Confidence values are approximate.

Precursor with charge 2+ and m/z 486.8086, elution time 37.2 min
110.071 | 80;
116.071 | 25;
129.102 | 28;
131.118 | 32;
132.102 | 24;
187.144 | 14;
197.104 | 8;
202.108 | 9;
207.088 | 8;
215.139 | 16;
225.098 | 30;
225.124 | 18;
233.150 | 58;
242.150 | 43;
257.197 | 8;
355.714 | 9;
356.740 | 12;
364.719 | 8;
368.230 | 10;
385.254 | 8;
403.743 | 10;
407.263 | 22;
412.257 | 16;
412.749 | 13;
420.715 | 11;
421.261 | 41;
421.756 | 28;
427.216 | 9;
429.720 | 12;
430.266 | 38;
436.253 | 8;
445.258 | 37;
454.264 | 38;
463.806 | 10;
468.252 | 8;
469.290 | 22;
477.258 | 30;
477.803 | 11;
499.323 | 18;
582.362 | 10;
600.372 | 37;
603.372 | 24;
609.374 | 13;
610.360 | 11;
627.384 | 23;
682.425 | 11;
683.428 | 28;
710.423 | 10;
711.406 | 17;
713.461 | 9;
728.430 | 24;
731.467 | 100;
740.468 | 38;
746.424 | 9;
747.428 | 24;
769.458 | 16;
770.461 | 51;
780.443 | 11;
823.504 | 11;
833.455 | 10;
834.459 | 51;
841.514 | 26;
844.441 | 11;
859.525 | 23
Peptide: LQKKEITI 99%
Theoretical neutral mass: 971.6015 Da; Share of listed intensity explained: 43%; Cleavages seen: 6 of 7; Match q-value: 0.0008; From protein: Vascular endothelial growth factor receptor 1 (FLT1, P17948); Species: Homo sapiens; Observed mass: 971.603 Da; Order not fixed by the main ion series: K4-E5
Ions assigned: 132.102 y1; 233.150 y2; 603.372 y5; 731.467 y6; 859.525 y7; 430.266 y7^2; 242.150 b2; 627.384 b5; 740.468 b6; 841.514 b7; 421.261 b7^2; 215.139 y2-H2O; 713.461 y6-H2O; 421.756 y7-NH3^2; 225.124 b2-NH3; 609.374 b5-H2O; 610.360 b5-NH3; 823.504 b7-H2O; 412.257 b7-H2O^2; 412.749 b7-NH3^2; 477.803 precursor-H2O^2; 257.197 int(KK); 385.254 int(QKK); 499.323 int(KKEI)

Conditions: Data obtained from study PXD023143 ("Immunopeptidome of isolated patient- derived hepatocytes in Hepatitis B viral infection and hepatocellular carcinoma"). Biological source: Homo sapiens. Sample conditions: extract: HLA-I bound peptides (immunoprecipitation). The peptides under study were measured in the absence of a protease digestion step. Fragmentation was carried out by HCD, with Orbitrap Fusion Lumos as the instrument.